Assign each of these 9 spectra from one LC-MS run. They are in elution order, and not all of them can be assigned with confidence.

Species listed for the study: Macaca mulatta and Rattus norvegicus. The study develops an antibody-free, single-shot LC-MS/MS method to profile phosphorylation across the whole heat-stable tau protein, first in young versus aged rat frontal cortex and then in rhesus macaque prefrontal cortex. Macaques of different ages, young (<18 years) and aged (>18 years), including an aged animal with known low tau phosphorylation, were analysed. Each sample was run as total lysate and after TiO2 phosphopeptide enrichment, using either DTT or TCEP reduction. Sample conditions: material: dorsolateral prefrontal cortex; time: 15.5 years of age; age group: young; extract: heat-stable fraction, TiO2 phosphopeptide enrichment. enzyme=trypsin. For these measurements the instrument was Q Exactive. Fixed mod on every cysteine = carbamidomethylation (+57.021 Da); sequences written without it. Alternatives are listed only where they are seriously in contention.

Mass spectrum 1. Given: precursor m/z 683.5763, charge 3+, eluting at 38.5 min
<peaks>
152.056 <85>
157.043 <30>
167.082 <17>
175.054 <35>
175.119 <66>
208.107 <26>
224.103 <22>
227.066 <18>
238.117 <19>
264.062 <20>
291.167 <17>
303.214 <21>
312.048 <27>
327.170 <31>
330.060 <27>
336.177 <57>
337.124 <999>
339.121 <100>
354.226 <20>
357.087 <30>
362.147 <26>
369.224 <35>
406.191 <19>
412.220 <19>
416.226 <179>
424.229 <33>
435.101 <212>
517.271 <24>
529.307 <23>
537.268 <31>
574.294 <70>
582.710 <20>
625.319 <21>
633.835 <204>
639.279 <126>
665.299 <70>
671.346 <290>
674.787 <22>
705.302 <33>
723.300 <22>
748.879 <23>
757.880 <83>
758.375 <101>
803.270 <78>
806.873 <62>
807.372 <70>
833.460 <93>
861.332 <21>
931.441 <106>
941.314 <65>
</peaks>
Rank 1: SGDRS[Phospho]GYS[Phospho]S[Phospho]PGSPGTPGSR
How sure: 30%
Other possibilities: S[Phospho]GDRSGYS[Phospho]S[Phospho]PGSPGTPGSR (25%); SGDRS[Phospho]GYSS[Phospho]PGS[Phospho]PGTPGSR (5%); S[Phospho]GDRSGYSS[Phospho]PGS[Phospho]PGTPGSR (5%)
The peaks do not settle the modification site.
Neutral mass: 2047.707 Da
Ion assignments for the leading candidate:
ion	m/z
y1	175.119
y7-H2O²⁺	327.170
y7²⁺	336.177
y4	416.226
y5	517.271
y6	574.294
y7	671.346
b7-H3PO4	705.302
y8	758.375
b7	803.270

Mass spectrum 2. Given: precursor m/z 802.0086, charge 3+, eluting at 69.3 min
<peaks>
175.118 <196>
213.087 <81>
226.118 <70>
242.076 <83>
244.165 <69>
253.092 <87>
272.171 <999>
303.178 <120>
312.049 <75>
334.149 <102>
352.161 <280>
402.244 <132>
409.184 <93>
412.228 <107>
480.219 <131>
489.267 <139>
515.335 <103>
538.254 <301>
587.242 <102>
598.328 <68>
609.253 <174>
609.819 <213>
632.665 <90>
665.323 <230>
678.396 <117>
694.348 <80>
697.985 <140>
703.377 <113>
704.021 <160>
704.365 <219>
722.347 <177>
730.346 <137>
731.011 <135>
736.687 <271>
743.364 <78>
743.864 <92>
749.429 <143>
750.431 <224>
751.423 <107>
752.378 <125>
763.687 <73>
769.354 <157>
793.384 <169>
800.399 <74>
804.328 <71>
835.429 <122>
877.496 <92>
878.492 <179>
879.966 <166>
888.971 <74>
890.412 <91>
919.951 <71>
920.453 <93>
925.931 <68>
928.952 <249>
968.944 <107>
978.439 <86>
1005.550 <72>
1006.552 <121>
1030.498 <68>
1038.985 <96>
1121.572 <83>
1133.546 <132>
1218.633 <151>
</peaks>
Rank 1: VDHGAEIITQS[Phospho]PGRS[Phospho]SVAS[Phospho]PR
How sure: 80%
Other possibilities: VDHGAEIITQS[Phospho]PGRSS[Phospho]VAS[Phospho]PR (10%); VDHGAEIIT[Phospho]QSPGRS[Phospho]SVAS[Phospho]PR (5%)
The peaks do not settle the modification site.
Neutral mass: 2403.004 Da
Ion assignments for the leading candidate:
ion	m/z
y1	175.118
y2	272.171
b3-H2O	334.149
b3	352.161
b4	409.184
y4-H3PO4	412.228
b5	480.219
y10-H3PO4²⁺	538.254
y10²⁺	587.242
y6-H3PO4	598.328
a7	694.348
b7	722.347
p-H3PO4³⁺	769.354
b8	835.429
b11-H3PO4	1133.546

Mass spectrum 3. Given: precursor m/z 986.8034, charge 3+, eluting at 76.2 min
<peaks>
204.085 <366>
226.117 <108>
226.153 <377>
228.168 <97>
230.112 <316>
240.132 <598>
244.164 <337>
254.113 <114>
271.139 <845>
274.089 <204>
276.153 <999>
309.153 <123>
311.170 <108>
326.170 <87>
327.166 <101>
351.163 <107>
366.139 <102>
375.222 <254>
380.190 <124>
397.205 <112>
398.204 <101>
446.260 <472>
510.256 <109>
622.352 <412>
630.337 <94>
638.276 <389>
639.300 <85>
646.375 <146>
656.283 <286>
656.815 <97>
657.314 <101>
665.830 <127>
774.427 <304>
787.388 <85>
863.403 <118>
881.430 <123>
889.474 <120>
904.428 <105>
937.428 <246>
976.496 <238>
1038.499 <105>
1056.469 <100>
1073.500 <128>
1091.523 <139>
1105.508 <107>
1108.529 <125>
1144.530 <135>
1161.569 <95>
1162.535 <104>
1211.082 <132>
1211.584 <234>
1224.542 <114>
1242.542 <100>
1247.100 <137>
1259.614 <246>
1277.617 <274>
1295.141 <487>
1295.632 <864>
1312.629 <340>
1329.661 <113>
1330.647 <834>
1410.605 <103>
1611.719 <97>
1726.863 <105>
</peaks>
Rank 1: AQAPAAS[Phospho]AEEPKPVEAPAAN[Deamidated]SDQTVAVKE isolated at M+1
How sure: 90%
Mods: phosphorylation on S7 and deamidation on N20 | Theoretical neutral mass: 2956.3703 Da | Neutral mass: 2957.388 Da (M+1 peak)
Ion assignments:
ion	m/z
int(PK)	226.153
int(VK)	228.168
int(QT)	230.112
int(APA)	240.132
b3-NH3	254.113
b3	271.139
y2	276.153
int(APAA)	311.170
int(PVE)	326.170
b4-NH3	351.163
y3	375.222
int(PVEA)	397.205
y4	446.260
int(PKPVEA)	622.352
y6	646.375
b13-NH3²⁺	656.283
y13-H2O²⁺	656.815
y13-NH3²⁺	657.314
y13²⁺	665.830
y7	774.427
y8	889.474
y9	976.496
y10-H2O	1073.500
y10	1091.523
y11-H2O	1144.530
y24-H3PO4²⁺	1211.082
y24-H3PO4²⁺ isotope	1211.584
y23²⁺	1224.542
y26-H3PO4²⁺	1295.141
y26-H3PO4²⁺ isotope	1295.632
y13-H2O	1312.629
b14-H3PO4	1329.661
y13	1330.647
b14-NH3	1410.605
y17	1726.863

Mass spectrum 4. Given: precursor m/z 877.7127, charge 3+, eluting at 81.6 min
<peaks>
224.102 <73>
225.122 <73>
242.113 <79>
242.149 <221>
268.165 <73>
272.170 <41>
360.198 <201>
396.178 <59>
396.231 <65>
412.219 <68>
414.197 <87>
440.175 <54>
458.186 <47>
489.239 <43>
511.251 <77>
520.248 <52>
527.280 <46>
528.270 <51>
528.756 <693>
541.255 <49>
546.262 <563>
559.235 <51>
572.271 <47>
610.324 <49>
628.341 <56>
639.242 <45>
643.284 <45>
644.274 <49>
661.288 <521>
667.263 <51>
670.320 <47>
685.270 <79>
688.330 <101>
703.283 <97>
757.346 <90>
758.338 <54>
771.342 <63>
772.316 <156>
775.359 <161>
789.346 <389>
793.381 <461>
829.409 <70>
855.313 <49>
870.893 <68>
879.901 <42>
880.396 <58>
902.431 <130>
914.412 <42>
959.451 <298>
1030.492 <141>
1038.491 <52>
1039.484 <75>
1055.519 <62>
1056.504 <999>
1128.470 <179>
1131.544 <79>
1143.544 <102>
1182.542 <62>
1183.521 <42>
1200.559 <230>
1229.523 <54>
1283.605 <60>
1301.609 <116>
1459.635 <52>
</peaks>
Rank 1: LQST[Phospho]EFSPSGSETGSPGLQN[Deamidated]GEGQR
How sure: 90%
Mods: phosphorylation on T4 and deamidation on N20 | Theoretical neutral mass: 2630.1133 Da | Neutral mass: 2630.116 Da
Ion assignments:
ion	m/z
int(PSG-H2O)	224.102
b2-NH3	225.122
int(PSG)	242.113
b2	242.149
int(PGL)	268.165
y3	360.198
b4-H3PO4	412.219
int(GLQN[Deamidated])	414.197
int(PSGSE)	458.186
y4	489.239
int(PGLQN[Deamidated])	511.251
y10²⁺	528.756
b5-H3PO4	541.255
y5	546.262
int(PSGSET)	559.235
y11²⁺	572.271
b5	639.242
y6-H2O	643.284
y6	661.288
b6-H3PO4	688.330
y7-H2O	771.342
y7-NH3	772.316
b7-H3PO4	775.359
y7	789.346
y18-H2O²⁺	870.893
y18²⁺	879.901
y18²⁺ isotope	880.396
y8	902.431
y19-H2O²⁺	914.412
y9	959.451
y10-H2O	1038.491
y10-NH3	1039.484
y10	1056.504
y11	1143.544
y12-H2O	1182.542
y12-NH3	1183.521
y12	1200.559
y13-H2O	1283.605
y13	1301.609

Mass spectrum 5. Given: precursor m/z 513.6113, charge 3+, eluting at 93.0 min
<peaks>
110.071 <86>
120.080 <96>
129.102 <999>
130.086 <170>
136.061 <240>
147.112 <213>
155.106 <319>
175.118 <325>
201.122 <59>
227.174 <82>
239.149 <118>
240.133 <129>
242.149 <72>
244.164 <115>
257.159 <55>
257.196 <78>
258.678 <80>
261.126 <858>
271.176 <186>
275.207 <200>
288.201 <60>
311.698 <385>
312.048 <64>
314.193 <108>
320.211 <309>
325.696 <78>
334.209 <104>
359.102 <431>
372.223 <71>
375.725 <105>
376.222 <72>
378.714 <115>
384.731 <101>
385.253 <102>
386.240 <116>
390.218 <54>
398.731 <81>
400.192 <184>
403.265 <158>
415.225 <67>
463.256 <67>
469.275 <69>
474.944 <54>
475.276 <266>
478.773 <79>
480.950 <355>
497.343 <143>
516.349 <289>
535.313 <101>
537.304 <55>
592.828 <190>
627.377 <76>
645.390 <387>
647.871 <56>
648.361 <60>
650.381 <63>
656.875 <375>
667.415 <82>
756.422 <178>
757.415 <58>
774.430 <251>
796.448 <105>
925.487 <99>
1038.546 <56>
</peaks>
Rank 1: ELKDLLT[Phospho]ELQKK isolated at M+1
How sure: 98%
Mods: phosphorylation on T7 | Theoretical neutral mass: 1536.8164 Da | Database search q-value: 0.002 | Neutral mass: 1537.812 Da (M+1 peak)
Ion assignments:
ion	m/z
y1-H2O	129.102
y1-NH3	130.086
y1	147.112
y2-H2O	257.196
y4²⁺	258.678
y2	275.207
y5-H2O²⁺	314.193
y3-H2O	385.253
y3-NH3	386.240
y3	403.265
y4	516.349
y9-H3PO4²⁺	535.313
y5-H2O	627.377
y5	645.390

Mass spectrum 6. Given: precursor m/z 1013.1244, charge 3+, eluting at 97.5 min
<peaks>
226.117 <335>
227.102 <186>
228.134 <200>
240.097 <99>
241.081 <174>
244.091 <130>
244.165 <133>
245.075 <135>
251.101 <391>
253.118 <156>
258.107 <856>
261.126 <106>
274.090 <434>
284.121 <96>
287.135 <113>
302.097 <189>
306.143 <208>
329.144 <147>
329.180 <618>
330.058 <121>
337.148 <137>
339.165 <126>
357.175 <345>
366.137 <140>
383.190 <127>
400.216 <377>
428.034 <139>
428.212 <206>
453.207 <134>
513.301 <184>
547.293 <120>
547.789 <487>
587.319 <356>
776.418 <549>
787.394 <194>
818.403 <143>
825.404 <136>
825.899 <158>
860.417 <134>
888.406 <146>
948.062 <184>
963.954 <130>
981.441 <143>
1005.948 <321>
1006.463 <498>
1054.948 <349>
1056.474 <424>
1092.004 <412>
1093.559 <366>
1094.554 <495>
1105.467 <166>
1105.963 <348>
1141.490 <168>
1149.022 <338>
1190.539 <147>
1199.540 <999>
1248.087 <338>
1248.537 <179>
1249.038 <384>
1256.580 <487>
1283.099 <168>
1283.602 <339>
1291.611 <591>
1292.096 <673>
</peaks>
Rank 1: AEGVALTNATGAVESTSQAGDRGS[Phospho]VSSYDR isolated at M+1
How sure: 30%
Other possibilities: AEGVALTNATGAVESTSQAGDRGSVSS[Phospho]YDR isolated at M+1 (30%); AEGVALTNATGAVESTSQAGDRGSVS[Phospho]SYDR isolated at M+1 (25%)
The peaks do not settle the modification site.
Neutral mass: 3036.351 Da (M+1 peak)
Ion assignments for the leading candidate:
ion	m/z
int(GVA)	228.134
b3-H2O	240.097
int(AGD)	244.091
b3	258.107
int(TNA)	287.135
a4	329.180
b4-H2O	339.165
b4	357.175
a5	400.216
b5	428.212
y3	453.207
y20-H3PO4²⁺	1005.948
y20²⁺	1054.948
y21-H3PO4²⁺	1056.474
y22-H3PO4²⁺	1092.004
y21²⁺	1105.467
y21²⁺ isotope	1105.963
y23-H3PO4²⁺	1149.022
y24-H3PO4²⁺	1199.540
y24²⁺	1248.537
y24²⁺ isotope	1249.038
y26-H3PO4²⁺	1291.611

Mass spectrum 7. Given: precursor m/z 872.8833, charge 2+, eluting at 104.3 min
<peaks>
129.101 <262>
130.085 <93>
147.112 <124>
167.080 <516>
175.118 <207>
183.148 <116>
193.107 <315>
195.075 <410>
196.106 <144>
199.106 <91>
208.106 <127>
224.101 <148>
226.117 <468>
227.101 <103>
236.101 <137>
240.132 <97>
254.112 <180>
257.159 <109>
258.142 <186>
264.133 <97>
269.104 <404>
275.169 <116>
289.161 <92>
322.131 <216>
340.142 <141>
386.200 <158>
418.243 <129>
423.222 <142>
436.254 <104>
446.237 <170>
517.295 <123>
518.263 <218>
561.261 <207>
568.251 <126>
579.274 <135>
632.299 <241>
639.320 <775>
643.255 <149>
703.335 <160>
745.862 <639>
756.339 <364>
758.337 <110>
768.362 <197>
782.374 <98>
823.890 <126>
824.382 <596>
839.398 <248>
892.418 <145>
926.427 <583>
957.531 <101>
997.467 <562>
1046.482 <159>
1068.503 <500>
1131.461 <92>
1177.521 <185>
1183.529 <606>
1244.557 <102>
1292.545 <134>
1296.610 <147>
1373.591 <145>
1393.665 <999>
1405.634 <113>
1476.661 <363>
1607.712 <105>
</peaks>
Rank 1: SS[Phospho]PPIDAASAEPYGFR
How sure: 80%
Other possibilities: S[Phospho]SPPIDAASAEPYGFR (20%)
The peaks do not settle the modification site.
Neutral mass: 1743.752 Da
Ion assignments for the leading candidate:
ion	m/z
y1	175.118
b3-H3PO4	254.112
int(PPID)	423.222
b6-H3PO4	579.274
y5	639.320
y14²⁺	745.862
y6	768.362
p-H3PO4²⁺	823.890
y7	839.398
y8	926.427
y9	997.467
y10	1068.503
y11	1183.529
y12	1296.610
y13	1393.665

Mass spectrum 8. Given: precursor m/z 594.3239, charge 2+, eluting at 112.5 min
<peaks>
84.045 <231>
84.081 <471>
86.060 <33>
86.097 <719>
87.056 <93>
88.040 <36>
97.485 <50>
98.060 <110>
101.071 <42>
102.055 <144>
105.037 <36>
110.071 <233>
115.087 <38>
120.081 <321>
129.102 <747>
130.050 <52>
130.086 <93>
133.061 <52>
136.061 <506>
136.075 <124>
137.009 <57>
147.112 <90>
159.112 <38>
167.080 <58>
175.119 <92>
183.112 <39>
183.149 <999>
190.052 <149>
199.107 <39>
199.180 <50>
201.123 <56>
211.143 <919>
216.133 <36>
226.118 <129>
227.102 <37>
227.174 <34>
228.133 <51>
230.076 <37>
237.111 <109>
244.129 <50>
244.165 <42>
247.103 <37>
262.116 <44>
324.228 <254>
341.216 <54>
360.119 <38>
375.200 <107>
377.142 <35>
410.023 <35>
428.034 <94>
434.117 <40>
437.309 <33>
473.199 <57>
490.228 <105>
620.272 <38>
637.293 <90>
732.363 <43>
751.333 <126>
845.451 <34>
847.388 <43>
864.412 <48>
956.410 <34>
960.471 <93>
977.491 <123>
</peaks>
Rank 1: PIILNFDKNN
How sure: 99%
Mods: none | Theoretical neutral mass: 1186.6346 Da | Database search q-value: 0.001 | Neutral mass: 1186.633 Da
Ion assignments:
ion	m/z
immonium K-NH3	84.081
immonium L/I	86.097
immonium N	87.056
immonium D	88.040
immonium F	120.081
y1	133.061
a2	183.149
int(II-CO)	199.180
b2	211.143
int(DK-CO)	216.133
int(II)	227.174
int(LN)	228.133
y2-NH3	230.076
int(DK)	244.129
y2	247.103
int(NF)	262.116
b3	324.228
int(ILN)	341.216
y3	375.200
int(NFD)	377.142
b4	437.309
y4-NH3	473.199
y4	490.228
y5-NH3	620.272
y5	637.293
y6	751.333
y7-NH3	847.388
y7	864.412
y8-NH3	960.471
y8	977.491

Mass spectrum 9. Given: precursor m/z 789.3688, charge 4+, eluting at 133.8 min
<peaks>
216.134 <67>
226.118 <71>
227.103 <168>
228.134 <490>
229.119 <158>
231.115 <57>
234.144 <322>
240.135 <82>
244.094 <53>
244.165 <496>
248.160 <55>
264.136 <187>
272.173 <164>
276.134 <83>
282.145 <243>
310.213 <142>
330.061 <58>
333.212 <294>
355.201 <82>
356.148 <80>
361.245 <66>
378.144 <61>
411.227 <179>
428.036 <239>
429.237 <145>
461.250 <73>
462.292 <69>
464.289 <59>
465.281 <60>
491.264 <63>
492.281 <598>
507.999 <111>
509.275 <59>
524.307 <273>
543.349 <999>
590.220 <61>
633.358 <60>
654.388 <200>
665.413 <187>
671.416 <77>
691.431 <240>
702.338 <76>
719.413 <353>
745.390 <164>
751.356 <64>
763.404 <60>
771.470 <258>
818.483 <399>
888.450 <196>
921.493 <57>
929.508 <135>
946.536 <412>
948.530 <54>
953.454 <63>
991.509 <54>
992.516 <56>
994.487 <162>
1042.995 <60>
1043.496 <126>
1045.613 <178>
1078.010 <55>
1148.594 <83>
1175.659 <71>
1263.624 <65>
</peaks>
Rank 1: VQPPSPLPSSIDSNS[Phospho]S[Phospho]PEEVQFQPIVSK isolated at M+1
How sure: 15%
Other possibilities: VQPPSPLPS[Phospho]S[Phospho]IDSNSSPEEVQFQPIVSK isolated at M+1 (15%); VQPPSPLPSS[Phospho]IDSNSS[Phospho]PEEVQFQPIVSK isolated at M+1 (15%); VQPPSPLPSSIDS[Phospho]NSS[Phospho]PEEVQFQPIVSK isolated at M+1 (10%)
The peaks do not settle the modification site.
Neutral mass: 3153.446 Da (M+1 peak)
Ion assignments for the leading candidate:
ion	m/z
y2-H2O	216.134
b2	228.134
y2	234.144
int(PPS-H2O)	264.136
int(PPS)	282.145
int(PIV)	310.213
y3	333.212
int(PEE)	356.148
b5-H2O	491.264
int(PPSPL)	492.281
b5	509.275
y5	543.349
y6-NH3	654.388
y6	671.416
b7	719.413
y7	818.483
y8-NH3	929.508
y8	946.536
y9	1045.613